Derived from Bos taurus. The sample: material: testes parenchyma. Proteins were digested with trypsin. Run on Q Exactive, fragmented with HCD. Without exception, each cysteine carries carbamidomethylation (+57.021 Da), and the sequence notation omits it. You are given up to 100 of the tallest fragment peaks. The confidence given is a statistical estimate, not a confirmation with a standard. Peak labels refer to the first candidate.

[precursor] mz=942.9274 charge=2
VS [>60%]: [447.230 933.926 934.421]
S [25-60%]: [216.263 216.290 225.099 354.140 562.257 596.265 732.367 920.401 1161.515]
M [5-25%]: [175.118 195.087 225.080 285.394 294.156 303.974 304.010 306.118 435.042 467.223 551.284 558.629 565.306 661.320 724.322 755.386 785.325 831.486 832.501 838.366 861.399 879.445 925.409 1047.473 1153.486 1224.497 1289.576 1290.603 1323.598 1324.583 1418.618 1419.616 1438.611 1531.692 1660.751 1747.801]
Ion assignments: y1 = 175.12; y4 = 447.23; y5 = 562.26; y6 = 661.32; y7 = 732.37; y8 = 861.40; y9 = 1047.47; y10 = 1161.52; y11 = 1289.58; y12 = 1418.62; y13 = 1531.69; y14 = 1660.75; y15 = 1747.80; b2 = 225.10; b3 = 354.14; b4 = 467.22; b5 = 596.27; b6 = 724.32; b7 = 838.37; b9 = 1153.49; b11 = 1323.60; b12 = 1438.61; prec-H2O++ = 933.93; prec-NH3++ = 934.42; y12 13C = 1419.62
Peptide call: HSELEQNWEAVDGSQR
Estimated confidence: 99%
Modifications: none | Precursor error: +0.2 ppm | Share of listed intensity explained: 70% | Protein match: Cation-independent mannose-6-phosphate receptor (IGF2R, P08169) | Position in protein: 501-516 | Organism: Bos taurus | Observed mass: 1883.840 Da